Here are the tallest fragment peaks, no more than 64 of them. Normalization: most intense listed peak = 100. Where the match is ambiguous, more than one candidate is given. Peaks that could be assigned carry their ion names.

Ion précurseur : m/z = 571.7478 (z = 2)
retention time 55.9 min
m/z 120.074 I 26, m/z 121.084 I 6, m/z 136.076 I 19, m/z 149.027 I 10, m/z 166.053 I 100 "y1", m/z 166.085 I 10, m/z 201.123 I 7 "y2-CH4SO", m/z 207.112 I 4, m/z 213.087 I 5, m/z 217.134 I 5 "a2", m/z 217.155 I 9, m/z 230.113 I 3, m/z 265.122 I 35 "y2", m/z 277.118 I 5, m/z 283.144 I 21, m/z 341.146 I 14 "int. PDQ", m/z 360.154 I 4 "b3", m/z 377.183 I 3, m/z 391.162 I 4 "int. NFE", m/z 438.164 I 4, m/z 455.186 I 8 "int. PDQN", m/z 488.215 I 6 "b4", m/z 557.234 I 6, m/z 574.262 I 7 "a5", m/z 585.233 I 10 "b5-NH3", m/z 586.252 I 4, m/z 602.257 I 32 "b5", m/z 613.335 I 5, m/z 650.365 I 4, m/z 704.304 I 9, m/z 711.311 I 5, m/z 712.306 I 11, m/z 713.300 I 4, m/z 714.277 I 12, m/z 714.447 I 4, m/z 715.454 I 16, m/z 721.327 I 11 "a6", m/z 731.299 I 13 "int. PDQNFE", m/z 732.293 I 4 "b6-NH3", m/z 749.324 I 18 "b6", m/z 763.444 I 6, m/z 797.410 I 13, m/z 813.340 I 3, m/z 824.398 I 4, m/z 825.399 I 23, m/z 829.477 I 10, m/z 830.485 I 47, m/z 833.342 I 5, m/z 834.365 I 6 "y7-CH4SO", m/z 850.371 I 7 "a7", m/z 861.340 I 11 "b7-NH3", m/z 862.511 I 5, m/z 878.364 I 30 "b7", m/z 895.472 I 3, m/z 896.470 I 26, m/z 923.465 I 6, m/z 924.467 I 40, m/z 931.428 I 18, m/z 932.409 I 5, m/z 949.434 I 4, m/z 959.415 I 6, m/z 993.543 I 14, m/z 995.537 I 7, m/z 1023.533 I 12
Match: FPDQNFEVM(ox)
Posterior probability: 99%
Mods: oxidation on M9
Molecular formula: C51H71N11O17S
Calculated mass: 1141.4750 Da
Organism: Homo sapiens
Measured neutral mass: 1141.481 Da
Order not fixed by the main ion series: F1-D3
Likely co-fragmented peptide: FYDERIVVV/2 at m/z 570.31, with y2 = 217.155, b5 = 711.311, y6 = 714.447, b6 = 824.398, y7 = 829.477, b7 = 923.465

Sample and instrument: Species sampled: Homo sapiens. Conditions of this sample: strain: C1R.B*35:01; material: B-lymphoblastoid cells; genotype: transfected with HLA-B*35:01; treatment: uninfected; extract: HLA class I peptides immunopurified with W6/32 antibody; fraction: pool 4. No protease was added before measurement. Measured on Q Exactive.